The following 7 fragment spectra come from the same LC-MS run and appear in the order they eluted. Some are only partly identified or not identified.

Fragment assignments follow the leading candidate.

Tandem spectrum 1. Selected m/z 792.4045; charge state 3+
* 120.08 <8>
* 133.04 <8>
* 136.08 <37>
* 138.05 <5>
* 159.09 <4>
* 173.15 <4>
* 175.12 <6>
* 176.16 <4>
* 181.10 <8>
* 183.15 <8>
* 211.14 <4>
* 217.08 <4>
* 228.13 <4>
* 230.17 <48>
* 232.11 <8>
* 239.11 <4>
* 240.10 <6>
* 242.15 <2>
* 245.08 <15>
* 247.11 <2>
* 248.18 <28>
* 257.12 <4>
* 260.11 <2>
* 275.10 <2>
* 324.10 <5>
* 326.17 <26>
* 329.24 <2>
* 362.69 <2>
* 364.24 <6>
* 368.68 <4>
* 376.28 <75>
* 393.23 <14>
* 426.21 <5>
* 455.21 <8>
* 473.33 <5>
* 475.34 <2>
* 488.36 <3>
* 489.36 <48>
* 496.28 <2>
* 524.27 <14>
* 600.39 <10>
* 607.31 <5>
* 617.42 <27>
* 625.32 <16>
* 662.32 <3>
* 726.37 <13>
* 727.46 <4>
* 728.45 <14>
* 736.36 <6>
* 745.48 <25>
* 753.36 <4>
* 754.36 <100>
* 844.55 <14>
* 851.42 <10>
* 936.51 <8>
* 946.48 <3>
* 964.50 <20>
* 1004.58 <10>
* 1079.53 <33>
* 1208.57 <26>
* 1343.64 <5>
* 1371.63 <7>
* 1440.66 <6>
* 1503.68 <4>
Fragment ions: 376.28 [y_1 +K[+229.1629]]; 489.36 [y_2 +L]; 617.42 [y_3 +Q]; 745.48 [y_4 +Q]; 844.55 [y_5 +V]; 1004.58 [y_6 +C[+57.0215]]; 393.23 [b_1 +[+229.1629]-Y]; 524.27 [b_2 +M]; 625.32 [b_3 +T]; 754.36 [b_4 +E]; 851.42 [b_5 +P]; 964.50 [b_6 +I]; 1079.53 [b_7 +D]; 1208.57 [b_8 +E]; 1371.63 [b_9 +Y]; 600.39 [y_3-NH3]; 727.46 [y_4-H2O]; 728.45 [y_4-NH3]; 607.31 [b_3-H2O]; 736.36 [b_4-H2O]; 946.48 [b_6-H2O]; 496.28 [a_2]; 726.37 [a_4]; 936.51 [a_6]; 1343.64 [a_9]; 183.15 [int(PI-CO)]; 211.14 [int(PI)]; 217.08 [int(DE-CO)]; 228.13 [int(VQ)]; 232.11 [int(C[+57.0215]V-CO)]; 242.15 [int(QL)]; 245.08 [int(DE)]; 257.12 [int(QQ)]; 260.11 [int(C[+57.0215]V)]; 324.10 [int(YC[+57.0215])]; 326.17 [int(PID)]; 455.21 [int(EPID)]; 133.04 [immonium C(cam)]; 136.08 [immonium Y]; 230.17 [intact tag]
Peptide matches:
1) [+229.1629]-YMTEPIDEYC[+57.0215]VQQLK[+229.1629] (99%)
Share of listed intensity explained: 85%

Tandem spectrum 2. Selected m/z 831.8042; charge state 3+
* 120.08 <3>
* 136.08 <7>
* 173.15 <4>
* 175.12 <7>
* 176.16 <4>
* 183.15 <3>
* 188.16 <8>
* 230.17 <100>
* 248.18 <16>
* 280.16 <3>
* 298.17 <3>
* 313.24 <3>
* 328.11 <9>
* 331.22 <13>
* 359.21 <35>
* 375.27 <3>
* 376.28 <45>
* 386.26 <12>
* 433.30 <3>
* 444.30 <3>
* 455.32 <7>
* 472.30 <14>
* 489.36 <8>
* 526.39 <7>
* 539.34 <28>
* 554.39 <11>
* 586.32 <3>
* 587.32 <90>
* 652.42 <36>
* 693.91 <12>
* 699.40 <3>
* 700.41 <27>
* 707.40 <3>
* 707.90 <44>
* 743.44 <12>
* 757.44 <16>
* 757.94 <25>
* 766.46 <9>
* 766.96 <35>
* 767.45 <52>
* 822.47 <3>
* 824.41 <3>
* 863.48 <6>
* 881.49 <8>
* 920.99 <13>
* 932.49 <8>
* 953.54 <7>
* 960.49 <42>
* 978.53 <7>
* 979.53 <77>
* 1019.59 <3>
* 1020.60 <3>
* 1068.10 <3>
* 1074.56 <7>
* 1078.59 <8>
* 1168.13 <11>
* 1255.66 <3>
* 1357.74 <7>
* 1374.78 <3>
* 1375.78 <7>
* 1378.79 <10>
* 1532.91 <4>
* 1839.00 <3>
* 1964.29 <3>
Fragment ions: 376.28 [y_1 +K[+229.1629]]; 539.34 [y_2 +Y]; 652.42 [y_3 +I]; 767.45 [y_4 +D]; 979.53 [y_6 +PD]; 1078.59 [y_7 +V]; 1532.91 [y_9 +PK[+229.1629]]; 766.96 [y_9 2+]; 953.54 [y_12 2+ +IME]; 359.21 [b_1 +[+229.1629]-E]; 472.30 [b_2 +L]; 587.32 [b_3 +D]; 700.41 [b_4 +I]; 960.49 [b_6 +ME]; 707.90 [b_8 2+ +PK[+229.1629]]; 757.44 [b_9 2+ +V]; 863.48 [b_11 2+ +PD]; 920.99 [b_12 2+ +D]; 822.47 [y_10-H2O 2+]; 331.22 [a_1]; 444.30 [a_2]; 932.49 [a_6]; 328.11 [int(PDD)]; 455.32 [int(PK[+229.1629])]; 554.39 [int(PK[+229.1629]V)]; 766.46 [int(PK[+229.1629]VPD)]; 881.49 [int(PK[+229.1629]VPDD)]; 136.08 [immonium Y]; 230.17 [intact tag]; 757.94 [b_9 2+ 13C]
Peptide matches:
1) [+229.1629]-ELDIMEPK[+229.1629]VPDDIYK[+229.1629] isolated at M+1 (99%)
Share of listed intensity explained: 80%

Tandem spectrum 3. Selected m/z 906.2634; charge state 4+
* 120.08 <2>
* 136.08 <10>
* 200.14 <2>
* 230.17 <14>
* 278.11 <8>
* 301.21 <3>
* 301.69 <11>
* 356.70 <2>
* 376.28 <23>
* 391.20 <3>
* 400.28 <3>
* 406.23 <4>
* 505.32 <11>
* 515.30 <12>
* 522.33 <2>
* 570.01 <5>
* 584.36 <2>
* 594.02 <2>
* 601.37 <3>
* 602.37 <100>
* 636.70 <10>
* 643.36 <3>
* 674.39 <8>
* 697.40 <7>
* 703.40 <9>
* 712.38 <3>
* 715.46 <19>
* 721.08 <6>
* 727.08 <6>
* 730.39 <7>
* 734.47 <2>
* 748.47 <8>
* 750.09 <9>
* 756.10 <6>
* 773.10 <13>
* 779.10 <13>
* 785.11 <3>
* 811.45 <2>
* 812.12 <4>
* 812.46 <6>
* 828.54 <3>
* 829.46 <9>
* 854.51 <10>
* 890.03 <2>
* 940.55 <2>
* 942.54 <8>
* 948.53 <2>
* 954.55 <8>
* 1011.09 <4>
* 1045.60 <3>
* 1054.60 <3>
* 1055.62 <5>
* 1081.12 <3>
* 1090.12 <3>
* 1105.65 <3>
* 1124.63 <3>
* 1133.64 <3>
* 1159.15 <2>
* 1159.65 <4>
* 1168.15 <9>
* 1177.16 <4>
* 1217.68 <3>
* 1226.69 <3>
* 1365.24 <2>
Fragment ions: 376.28 [y_1 +K[+229.1629]]; 505.32 [y_2 +E]; 602.37 [y_3 +P]; 301.69 [y_3 2+]; 715.46 [y_4 +L]; 828.54 [y_5 +L]; 1105.65 [y_7 +YN]; 301.21 [b_1 +[+229.1629]-A]; 400.28 [b_2 +V]; 515.30 [b_3 +D]; 643.36 [b_4 +Q]; 730.39 [b_5 +S]; 829.46 [b_6 +V]; 942.54 [b_7 +L]; 1055.62 [b_8 +L]; 584.36 [y_3-H2O]; 712.38 [b_5-H2O]; 811.45 [b_6-H2O]; 278.11 [int(YN)]; 391.20 [int(YNL)]; 136.08 [immonium Y]; 230.17 [intact tag]; 812.46 [b_6-H2O 13C]
Peptide matches:
1) [+229.1629]-AVDQSVLLM[+15.9949]K[+229.1629]PDAELSASSVYNLLPEK[+229.1629] isolated at M+1 (80%)
2) [+229.1629]-AVDQSVLLMK[+229.1629]P[+15.9949]DAELSASSVYNLLPEK[+229.1629] isolated at M+1 (10%)

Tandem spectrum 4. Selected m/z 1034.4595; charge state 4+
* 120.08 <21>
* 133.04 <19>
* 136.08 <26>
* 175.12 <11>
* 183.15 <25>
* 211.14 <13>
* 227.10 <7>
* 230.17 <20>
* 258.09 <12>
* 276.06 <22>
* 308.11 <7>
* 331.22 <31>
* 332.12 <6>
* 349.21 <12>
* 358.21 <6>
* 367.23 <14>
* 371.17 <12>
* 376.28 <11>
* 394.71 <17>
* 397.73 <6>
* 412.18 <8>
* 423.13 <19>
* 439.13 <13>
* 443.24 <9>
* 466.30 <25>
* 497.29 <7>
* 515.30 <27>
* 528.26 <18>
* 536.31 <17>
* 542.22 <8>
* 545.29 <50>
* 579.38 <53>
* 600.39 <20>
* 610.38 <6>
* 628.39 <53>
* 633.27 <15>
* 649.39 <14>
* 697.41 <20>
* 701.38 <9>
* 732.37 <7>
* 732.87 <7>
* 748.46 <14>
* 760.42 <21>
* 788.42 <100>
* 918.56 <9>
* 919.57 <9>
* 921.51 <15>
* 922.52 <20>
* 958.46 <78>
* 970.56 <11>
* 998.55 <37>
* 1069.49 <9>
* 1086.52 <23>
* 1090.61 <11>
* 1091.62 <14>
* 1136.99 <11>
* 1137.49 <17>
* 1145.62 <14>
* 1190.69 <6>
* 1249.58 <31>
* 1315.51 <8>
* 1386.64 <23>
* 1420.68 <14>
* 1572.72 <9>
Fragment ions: 175.12 [y_1 +R]; 545.29 [y_4 +PC[+57.0215]L]; 701.38 [y_6 +GV]; 958.46 [y_8 +PC[+57.0215]]; 1086.52 [y_9 +Q]; 1249.58 [y_10 +Y]; 1386.64 [y_11 +H]; 1572.72 [y_12 +W]; 1136.99 [y_18 2+]; 331.22 [b_1 +[+229.1629]-T]; 515.30 [b_3 +PS]; 628.39 [b_4 +I]; 788.42 [b_5 +C[+57.0215]]; 998.55 [b_7 +PL]; 1145.62 [b_8 +F]; 1420.68 [b_10 +C[+57.0215]D]; 528.26 [y_4-NH3]; 1069.49 [y_9-NH3]; 497.29 [b_3-H2O]; 610.38 [b_4-H2O]; 600.39 [a_4]; 760.42 [a_5]; 970.56 [a_7]; 183.15 [int(PL-CO)]; 211.14 [int(PL)]; 227.10 [int(PE)]; 258.09 [int(C[+57.0215]P)]; 276.06 [int(C[+57.0215]D)]; 308.11 [int(FC[+57.0215])]; 358.21 [int(PLF)]; 371.17 [int(IC[+57.0215]P)]; 412.18 [int(PEGQ)]; 423.13 [int(FC[+57.0215]D)]; 439.13 [int(C[+57.0215]DY)]; 633.27 [int(PLFC[+57.0215]D)]; 120.08 [immonium F]; 133.04 [immonium C(cam)]; 136.08 [immonium Y]; 230.17 [intact tag]; 1137.49 [y_18 2+ 13C]
Peptide matches:
1) [+229.1629]-TPSIC[+57.0215]PLFC[+57.0215]DYYNPEGQC[+57.0215]EWHYQPC[+57.0215]GVPC[+57.0215]LR isolated at M+2 (95%)
Share of listed intensity explained: 72%

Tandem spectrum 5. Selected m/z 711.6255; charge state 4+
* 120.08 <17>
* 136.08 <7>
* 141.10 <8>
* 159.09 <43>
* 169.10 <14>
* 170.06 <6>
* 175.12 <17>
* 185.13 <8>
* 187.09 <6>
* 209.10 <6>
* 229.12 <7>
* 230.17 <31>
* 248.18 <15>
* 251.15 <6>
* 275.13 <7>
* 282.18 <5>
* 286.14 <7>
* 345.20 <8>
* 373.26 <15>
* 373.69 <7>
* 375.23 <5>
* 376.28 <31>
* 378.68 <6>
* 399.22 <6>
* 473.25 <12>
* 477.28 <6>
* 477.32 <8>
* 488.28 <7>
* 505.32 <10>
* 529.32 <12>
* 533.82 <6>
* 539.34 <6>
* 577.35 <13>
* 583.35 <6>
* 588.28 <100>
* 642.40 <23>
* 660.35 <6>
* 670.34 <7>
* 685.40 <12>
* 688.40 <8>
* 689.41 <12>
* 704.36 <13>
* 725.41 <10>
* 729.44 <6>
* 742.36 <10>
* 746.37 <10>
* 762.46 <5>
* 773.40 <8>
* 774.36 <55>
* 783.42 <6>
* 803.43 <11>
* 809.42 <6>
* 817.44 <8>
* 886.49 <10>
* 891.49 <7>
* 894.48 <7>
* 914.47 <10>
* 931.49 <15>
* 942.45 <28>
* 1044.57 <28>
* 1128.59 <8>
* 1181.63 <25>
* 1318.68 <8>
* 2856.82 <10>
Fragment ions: 175.12 [y_1 +R]; 373.26 [y_3 +VV]; 488.28 [y_4 +D]; 704.36 [y_6 +SE]; 803.43 [y_7 +V]; 931.49 [y_8 +Q]; 1044.57 [y_9 +L]; 1181.63 [y_10 +H]; 1318.68 [y_11 +H]; 809.42 [y_14 2+ +DLA]; 894.48 [y_16 2+ +AV]; 345.20 [b_1 +[+229.1629]-D]; 473.25 [b_2 +Q]; 588.28 [b_3 +D]; 774.36 [b_4 +W]; 942.45 [b_6 +PA]; 914.47 [y_8-NH3]; 746.37 [a_4]; 141.10 [int(PA-CO)]; 169.10 [int(PA)]; 185.13 [int(AL)]; 209.10 [int(AH)]; 229.12 [int(DL)]; 251.15 [int(HL)]; 275.13 [int(HH)]; 282.18 [int(PAL)]; 286.14 [int(AVD)]; 399.22 [int(LAVD)]; 159.09 [immonium W]; 230.17 [intact tag]
Peptide matches:
1) [+229.1629]-DQDWPALAVDLAHHLQVSEDVVR isolated at M+1 (99%)
Share of listed intensity explained: 62%

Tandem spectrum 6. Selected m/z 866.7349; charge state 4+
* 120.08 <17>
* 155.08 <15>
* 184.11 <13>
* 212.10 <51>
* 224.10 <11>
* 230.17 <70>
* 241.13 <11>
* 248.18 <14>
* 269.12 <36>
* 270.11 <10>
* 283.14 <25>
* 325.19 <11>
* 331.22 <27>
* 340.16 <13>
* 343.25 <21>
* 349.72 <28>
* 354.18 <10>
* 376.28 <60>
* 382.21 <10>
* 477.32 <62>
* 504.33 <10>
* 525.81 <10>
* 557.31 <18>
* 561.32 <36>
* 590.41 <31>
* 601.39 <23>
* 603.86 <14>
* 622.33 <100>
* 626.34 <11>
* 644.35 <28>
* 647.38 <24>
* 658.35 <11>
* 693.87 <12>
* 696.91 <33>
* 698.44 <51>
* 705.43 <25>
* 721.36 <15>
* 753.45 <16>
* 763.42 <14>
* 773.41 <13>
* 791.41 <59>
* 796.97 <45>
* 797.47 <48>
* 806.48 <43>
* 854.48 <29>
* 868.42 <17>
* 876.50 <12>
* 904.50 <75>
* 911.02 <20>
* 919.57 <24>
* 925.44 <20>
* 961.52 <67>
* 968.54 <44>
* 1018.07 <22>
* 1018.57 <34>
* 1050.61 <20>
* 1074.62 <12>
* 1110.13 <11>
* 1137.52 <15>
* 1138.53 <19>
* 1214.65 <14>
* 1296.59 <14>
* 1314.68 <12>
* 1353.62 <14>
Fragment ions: 376.28 [y_1 +K[+229.1629]]; 504.33 [y_3 +GA]; 601.39 [y_4 +P]; 698.44 [y_5 +P]; 349.72 [y_5 2+]; 1050.61 [y_9]; 525.81 [y_9 2+]; 603.86 [y_10 2+ +R]; 647.38 [y_11 2+ +S]; 696.91 [y_12 2+ +V]; 753.45 [y_13 2+ +L]; 796.97 [y_14 2+ +S]; 854.48 [y_15 2+ +D]; 911.02 [y_16 2+ +L]; 968.54 [y_17 2+ +D]; 1018.07 [y_18 2+ +V]; 1074.62 [y_19 2+ +L]; 1110.13 [y_20 2+ +A]; 331.22 [b_1 +[+229.1629]-T]; 557.31 [b_3 +PE]; 644.35 [b_4 +S]; 791.41 [b_5 +F]; 904.50 [b_6 +L]; 961.52 [b_7 +G]; 1314.68 [b_11]; 626.34 [b_4-H2O]; 773.41 [b_5-H2O]; 763.42 [a_5]; 876.50 [a_6]; 155.08 [int(GP)]; 184.11 [int(PN-CO)]; 212.10 [int(PN)]; 269.12 [int(GPN)]; 283.14 [int(PNA)]; 340.16 [int(GPNA)]; 354.18 [int(PNAA)]; 382.21 [int(LGPN)]; 120.08 [immonium F]; 230.17 [intact tag]; 797.47 [y_14 2+ 13C]; 1018.57 [y_18 2+ 13C]
Peptide matches:
1) [+229.1629]-TPESFLGPNAALVDLDSLVSRPGPTPPGAK[+229.1629] isolated at M+2 (99%)
Share of listed intensity explained: 68%

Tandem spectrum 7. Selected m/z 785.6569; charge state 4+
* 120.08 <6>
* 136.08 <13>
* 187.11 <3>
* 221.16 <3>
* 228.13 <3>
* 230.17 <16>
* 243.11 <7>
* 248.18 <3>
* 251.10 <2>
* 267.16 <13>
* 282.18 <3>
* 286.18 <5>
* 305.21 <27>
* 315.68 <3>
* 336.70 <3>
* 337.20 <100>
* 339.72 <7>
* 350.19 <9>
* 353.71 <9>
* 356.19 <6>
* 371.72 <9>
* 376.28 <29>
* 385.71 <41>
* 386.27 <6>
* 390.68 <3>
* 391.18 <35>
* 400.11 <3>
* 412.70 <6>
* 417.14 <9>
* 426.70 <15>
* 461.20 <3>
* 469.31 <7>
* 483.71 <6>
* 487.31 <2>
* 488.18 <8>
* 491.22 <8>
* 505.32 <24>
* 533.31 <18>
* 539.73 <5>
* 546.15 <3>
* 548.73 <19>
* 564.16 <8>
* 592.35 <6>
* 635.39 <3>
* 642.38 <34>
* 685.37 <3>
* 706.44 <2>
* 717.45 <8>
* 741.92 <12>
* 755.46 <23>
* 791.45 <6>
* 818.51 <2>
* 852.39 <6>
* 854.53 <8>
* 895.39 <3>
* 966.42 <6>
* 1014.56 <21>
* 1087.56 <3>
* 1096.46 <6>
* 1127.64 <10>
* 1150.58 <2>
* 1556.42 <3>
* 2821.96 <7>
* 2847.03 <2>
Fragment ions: 376.28 [y_1 +K[+229.1629]]; 505.32 [y_2 +E]; 642.38 [y_3 +H]; 755.46 [y_4 +L]; 854.53 [y_5 +V]; 1014.56 [y_6 +C[+57.0215]]; 1127.64 [y_7 +L]; 685.37 [y_9 2+ +NQ]; 741.92 [y_10 2+ +L]; 791.45 [y_11 2+ +V]; 386.27 [b_1 +[+229.1629]-R]; 533.31 [b_2 +M[+15.9949]]; 267.16 [b_2 2+]; 315.68 [b_3 2+ +P]; 391.18 [b_4 2+ +C[+47.9847]]; 852.39 [b_5 +A]; 426.70 [b_5 2+]; 491.22 [b_6 2+ +E]; 1096.46 [b_7 +D]; 548.73 [b_7 2+]; 487.31 [y_2-H2O]; 469.31 [b_2-CH4SO]; 539.73 [b_7-H2O 2+]; 187.11 [int(SV)]; 228.13 [int(LN)]; 243.11 [int(NQ)]; 286.18 [int(SVV)]; 356.19 [int(LNQ)]; 564.16 [int(PC[+47.9847]AED)]; 136.08 [immonium Y]; 230.17 [intact tag]
Peptide matches:
1) [+229.1629]-RM[+15.9949]PC[+47.9847]AEDYLSVVLNQLC[+57.0215]VLHEK[+229.1629] (90%)
Share of listed intensity explained: 55%

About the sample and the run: The sample analysed here came from Homo sapiens. Experimental condition: material: lung tissue; clinical group: never-smoker lung adenocarcinoma without EGFR or ALK alteration; extract: tryptic peptides, high-pH reversed-phase fraction, global proteome; fraction: 10. Peptides were generated by digestion with trypsin. Run on Q Exactive, fragmented with HCD.